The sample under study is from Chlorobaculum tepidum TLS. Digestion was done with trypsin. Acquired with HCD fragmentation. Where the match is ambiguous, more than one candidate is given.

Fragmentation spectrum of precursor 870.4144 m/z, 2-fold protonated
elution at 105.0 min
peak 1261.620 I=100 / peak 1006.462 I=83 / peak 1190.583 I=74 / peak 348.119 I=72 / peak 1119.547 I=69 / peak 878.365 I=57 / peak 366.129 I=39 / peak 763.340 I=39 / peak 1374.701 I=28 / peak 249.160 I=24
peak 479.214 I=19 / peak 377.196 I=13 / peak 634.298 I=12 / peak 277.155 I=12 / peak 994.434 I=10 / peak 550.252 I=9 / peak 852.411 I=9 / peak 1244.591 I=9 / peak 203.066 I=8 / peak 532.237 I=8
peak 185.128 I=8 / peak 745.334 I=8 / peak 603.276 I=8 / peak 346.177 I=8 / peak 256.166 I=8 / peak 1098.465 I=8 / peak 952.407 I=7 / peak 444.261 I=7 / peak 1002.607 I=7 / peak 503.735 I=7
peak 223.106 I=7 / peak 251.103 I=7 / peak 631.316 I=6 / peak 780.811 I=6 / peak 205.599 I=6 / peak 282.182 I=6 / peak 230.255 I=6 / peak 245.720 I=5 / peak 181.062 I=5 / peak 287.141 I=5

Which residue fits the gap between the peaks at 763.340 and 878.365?
Subtraction gives 115.025, which matches the residue mass of aspartate (D) (115.027).

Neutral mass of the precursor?
From (m/z − 1.00728) × 2 we get 1738.814 Da.

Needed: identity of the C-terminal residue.
That is arginine (R).

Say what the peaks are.
* 377.196 = y3
* 634.298 = y5
* 763.340 = y6
* 878.365 = y7
* 1006.462 = y8
* 503.735 = y8++
* 1119.547 = y9
* 1190.583 = y10
* 1261.620 = y11
* 631.316 = y11++
* 1374.701 = y12
* 203.066 = b2
* 366.129 = b3
* 479.214 = b4
* 550.252 = b5
* 745.334 = y6-H2O
* 1244.591 = y11-NH3
* 348.119 = b3-H2O
* 532.237 = b5-H2O
* 603.276 = b6-H2O
* 185.128 = int(IA)
* 223.106 = int(SY-CO)
* 249.160 = int(YI-CO)
* 251.103 = int(SY)
* 256.166 = int(IAA)
* 277.155 = int(YI)

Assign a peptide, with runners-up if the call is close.
DSYIAALKDEQEAMR
How sure: confident

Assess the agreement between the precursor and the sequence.
theoretical_mz=870.4171; error=-3.1 ppm.